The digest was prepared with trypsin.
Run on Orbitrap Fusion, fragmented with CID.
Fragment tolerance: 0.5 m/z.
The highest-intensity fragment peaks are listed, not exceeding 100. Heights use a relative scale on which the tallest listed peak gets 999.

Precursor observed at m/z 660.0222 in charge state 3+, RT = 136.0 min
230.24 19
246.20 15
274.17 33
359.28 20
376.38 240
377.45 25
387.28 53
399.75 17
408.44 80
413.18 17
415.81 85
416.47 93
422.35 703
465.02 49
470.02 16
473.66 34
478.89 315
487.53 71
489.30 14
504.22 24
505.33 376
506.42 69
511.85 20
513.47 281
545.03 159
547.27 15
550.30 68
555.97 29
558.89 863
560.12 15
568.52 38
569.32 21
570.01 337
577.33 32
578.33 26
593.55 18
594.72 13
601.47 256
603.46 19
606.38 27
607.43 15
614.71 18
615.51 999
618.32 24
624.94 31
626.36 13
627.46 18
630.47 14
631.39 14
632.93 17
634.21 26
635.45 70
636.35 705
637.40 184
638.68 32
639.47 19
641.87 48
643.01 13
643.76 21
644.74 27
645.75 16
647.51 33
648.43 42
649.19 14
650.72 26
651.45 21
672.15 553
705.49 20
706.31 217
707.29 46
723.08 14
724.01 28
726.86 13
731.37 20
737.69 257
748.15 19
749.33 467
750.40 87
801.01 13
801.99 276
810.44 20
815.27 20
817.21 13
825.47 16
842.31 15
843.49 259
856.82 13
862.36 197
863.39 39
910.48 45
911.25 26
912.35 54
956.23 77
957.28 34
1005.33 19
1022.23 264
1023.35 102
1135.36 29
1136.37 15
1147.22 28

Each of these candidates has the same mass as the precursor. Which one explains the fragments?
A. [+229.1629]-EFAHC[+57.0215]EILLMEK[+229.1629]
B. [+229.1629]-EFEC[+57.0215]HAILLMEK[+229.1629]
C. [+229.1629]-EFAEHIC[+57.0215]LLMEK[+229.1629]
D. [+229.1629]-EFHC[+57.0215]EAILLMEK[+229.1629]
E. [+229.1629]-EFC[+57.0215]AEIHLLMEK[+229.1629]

The answer is C. The counts of b and y ions that match are 15 for A, 14 for B, 22 for C, 14 for D and 13 for E.

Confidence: secure
Peak identities: y1 = 376.38, y1 isotope = 377.45, b5++ = 422.35, b6++ = 478.89, y2 = 505.33, b7++ = 558.89, y7++ = 568.52, b3 = 577.33, b8++ = 615.51, y3-H2O = 618.32, y3 = 636.35, y3 isotope = 637.40, b9++ = 672.15, b4 = 706.31, b4 isotope = 707.29, y4-H2O = 731.37, b10++ = 737.69, y4 = 749.33, y4 isotope = 750.40, b11++ = 801.99, y11++ = 810.44, b5 = 843.49, y5 = 862.36, y5 isotope = 863.39